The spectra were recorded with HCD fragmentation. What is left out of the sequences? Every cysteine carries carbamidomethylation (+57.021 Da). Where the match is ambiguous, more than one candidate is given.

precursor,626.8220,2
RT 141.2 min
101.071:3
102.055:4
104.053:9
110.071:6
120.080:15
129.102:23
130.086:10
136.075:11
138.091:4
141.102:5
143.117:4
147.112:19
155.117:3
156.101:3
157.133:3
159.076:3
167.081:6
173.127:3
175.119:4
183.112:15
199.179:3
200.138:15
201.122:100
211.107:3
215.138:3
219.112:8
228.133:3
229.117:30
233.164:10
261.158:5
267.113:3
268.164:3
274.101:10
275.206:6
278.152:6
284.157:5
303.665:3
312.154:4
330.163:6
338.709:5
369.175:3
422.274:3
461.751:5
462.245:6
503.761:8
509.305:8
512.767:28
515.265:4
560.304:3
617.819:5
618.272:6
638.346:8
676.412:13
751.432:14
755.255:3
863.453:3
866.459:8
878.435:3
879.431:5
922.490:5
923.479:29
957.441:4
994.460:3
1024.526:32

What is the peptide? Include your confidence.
{"DLTGDLESFKK": "99%"}

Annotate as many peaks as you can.
147.112 (y1); 275.206 (y2); 422.274 (y3); 509.305 (y4); 638.346 (y5); 751.432 (y6); 866.459 (y7); 923.479 (y8); 462.245 (y8^2); 1024.526 (y9); 512.767 (y9^2); 229.117 (b2); 330.163 (b3); 129.102 (y1-H2O); 130.086 (y1-NH3); 503.761 (y9-H2O^2); 560.304 (y10-H2O^2); 211.107 (b2-H2O); 312.154 (b3-H2O); 369.175 (b4-H2O); 201.122 (a2); 617.819 (p-H2O^2); 159.076 (internal-TG); 215.138 (internal-LT); 274.101 (internal-TGD); 102.055 (imm E); 120.080 (imm F)

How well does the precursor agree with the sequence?
Taking 626.8246 as the calculated m/z, the error equals -4.2 ppm.

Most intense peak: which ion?
The peak at m/z 201.122 is the ion a2, which here means the first 2 residues (DL), charge 1+, minus CO.